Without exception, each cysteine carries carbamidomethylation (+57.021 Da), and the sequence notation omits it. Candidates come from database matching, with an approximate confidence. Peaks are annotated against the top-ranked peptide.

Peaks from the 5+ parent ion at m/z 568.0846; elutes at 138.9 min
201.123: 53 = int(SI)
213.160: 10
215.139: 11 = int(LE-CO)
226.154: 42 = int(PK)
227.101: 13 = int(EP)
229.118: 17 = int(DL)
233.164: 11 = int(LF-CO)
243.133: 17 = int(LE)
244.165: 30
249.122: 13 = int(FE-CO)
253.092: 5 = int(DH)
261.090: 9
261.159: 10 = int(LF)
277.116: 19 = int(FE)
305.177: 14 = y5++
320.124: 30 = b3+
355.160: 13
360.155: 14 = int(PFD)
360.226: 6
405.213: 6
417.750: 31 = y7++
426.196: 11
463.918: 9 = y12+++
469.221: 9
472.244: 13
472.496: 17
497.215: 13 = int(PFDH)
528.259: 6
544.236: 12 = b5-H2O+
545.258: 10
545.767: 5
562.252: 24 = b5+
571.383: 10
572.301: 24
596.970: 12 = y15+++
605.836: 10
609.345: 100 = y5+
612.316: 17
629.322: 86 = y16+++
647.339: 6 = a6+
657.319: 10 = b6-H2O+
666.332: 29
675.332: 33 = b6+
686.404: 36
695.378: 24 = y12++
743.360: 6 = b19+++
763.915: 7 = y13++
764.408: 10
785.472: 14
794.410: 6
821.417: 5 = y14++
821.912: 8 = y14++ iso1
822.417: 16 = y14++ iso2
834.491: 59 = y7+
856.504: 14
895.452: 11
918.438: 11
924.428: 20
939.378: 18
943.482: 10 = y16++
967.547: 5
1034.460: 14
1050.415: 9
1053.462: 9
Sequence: FGDLELFEPFDHPEESIPKPVHTR
ID confidence: 0.90
Calculated mass: 2835.3868 Da | Share of listed intensity explained: 64% | Bonds covered: 10 of 23 | Source protein: Zinc finger CCHC domain-containing protein 8 (ZCCHC8, Q6NZY4) | Protein positions: 7-30

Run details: Sampled organism(s): Homo sapiens. The sample: strain: K562; treatment: none (nuclear proteome); extract: nuclear extract, FASP digest; method: label-free, SAX fractionation; fraction: SAX pH 3. Fragmentation type: HCD.